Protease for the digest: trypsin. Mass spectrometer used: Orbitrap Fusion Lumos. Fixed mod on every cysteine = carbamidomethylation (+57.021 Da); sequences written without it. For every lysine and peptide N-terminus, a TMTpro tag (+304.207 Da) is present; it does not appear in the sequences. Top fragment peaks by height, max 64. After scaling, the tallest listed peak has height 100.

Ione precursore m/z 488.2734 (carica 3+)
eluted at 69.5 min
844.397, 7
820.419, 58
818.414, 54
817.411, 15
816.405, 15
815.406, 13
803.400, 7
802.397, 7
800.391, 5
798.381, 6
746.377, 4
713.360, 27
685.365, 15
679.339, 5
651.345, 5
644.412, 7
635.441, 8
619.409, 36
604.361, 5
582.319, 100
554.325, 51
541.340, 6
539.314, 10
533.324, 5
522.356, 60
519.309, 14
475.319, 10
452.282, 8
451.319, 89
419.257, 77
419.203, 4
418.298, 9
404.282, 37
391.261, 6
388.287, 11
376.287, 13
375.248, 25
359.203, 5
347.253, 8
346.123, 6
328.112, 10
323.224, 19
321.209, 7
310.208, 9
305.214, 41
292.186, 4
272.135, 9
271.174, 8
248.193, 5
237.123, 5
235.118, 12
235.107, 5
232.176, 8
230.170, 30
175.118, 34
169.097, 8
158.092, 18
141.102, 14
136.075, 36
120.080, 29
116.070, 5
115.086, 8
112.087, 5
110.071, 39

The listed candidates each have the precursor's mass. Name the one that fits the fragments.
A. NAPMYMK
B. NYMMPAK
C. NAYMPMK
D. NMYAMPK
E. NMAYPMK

B: NYMMPAK. Counting the matched b and y ions gives 2 for A, 8 for B, 2 for C, 3 for D and 2 for E.

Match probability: 99%
What each peak is:
m/z 451.319: y(1)
m/z 522.356: y(2)
m/z 619.409: y(3)
m/z 310.208: y(3) 2+
m/z 419.257: b(1)
m/z 582.319: b(2)
m/z 713.360: b(3)
m/z 844.397: b(4)
m/z 391.261: a(1)
m/z 554.325: a(2)
m/z 685.365: a(3)
m/z 816.405: a(4)
m/z 141.102: int. PA-CO
m/z 169.097: int. PA
m/z 136.075: imm(Y)
m/z 305.214: tag ion
m/z 817.411: a(4) M+1